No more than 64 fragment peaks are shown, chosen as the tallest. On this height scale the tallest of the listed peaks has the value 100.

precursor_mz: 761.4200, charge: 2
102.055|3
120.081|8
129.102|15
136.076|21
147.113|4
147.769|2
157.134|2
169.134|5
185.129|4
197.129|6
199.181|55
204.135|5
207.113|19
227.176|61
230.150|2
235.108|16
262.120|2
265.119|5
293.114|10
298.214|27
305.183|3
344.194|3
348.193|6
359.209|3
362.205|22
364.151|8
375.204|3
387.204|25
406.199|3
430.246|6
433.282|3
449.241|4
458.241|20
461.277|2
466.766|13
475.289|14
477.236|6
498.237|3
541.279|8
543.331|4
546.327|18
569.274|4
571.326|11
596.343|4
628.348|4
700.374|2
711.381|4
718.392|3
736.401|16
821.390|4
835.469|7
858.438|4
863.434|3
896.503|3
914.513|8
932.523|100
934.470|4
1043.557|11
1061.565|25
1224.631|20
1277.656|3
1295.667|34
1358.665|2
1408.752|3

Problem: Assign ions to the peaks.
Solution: 102.055 imm E, 129.102 y1-H2O, 147.113 y1, 199.181 a2, 227.176 b2, 298.214 internal LLA, 475.289 y4, 546.327 y5, 863.434 b7, 1277.656 y11-H2O, 1295.667 y11, 1408.752 y12

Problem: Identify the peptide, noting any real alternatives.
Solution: LLLAT[+79.9663]RDLAKAEK - good, 95%

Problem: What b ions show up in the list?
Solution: b2 and b7.

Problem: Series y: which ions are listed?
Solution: y1, y4, y5, y11 and y12.

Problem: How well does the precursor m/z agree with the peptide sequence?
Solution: Calculated m/z: 761.4236; error: -4.8 ppm.